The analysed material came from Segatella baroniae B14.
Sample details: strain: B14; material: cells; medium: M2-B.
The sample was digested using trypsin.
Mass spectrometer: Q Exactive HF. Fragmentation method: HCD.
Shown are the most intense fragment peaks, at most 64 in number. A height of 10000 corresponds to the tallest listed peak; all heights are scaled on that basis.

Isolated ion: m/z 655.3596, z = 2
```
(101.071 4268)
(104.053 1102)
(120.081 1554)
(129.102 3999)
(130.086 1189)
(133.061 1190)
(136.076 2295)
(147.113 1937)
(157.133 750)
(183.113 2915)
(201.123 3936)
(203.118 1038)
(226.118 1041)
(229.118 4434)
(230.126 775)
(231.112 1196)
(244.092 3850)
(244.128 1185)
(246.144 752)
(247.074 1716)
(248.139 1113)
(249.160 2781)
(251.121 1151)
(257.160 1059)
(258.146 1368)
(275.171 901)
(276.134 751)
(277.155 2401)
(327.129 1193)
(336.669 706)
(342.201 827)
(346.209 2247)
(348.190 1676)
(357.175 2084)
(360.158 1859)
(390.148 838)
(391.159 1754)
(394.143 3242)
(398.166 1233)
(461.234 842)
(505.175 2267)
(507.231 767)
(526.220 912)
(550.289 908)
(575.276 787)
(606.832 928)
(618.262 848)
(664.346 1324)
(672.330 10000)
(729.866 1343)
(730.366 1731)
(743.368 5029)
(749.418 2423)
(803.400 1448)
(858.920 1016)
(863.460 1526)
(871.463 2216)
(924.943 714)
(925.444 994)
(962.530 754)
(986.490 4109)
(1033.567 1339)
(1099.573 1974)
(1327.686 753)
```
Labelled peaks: y1 +K at 147.113, y7 at 749.418, y8 +N at 863.460, y9 +V at 962.530, y10 +A at 1033.567, b2 +LY at 277.155, b3 +A at 348.190, y1-H2O at 129.102, y1-NH3 at 130.086, a2 at 249.160, immonium F at 120.081, immonium Y at 136.076
Suggested sequence: LYAVNPFTGISK (very likely, 90%)
Chemical formula: C62H96N14O17; Precursor error: -2.4 ppm; Measured neutral mass: 1308.705 Da
Another precursor seems to contribute: LDQFMDLIDKAPNDAQK (3+, m/z 654.66): b2 at 229.118, y2 at 275.171, y3 at 346.209, b3 at 357.175, y4 at 461.234, y5 at 575.276, y6 at 672.330, y7 at 743.368, y8 at 871.463, y9 at 986.490, y10 at 1099.573, y12 at 1327.686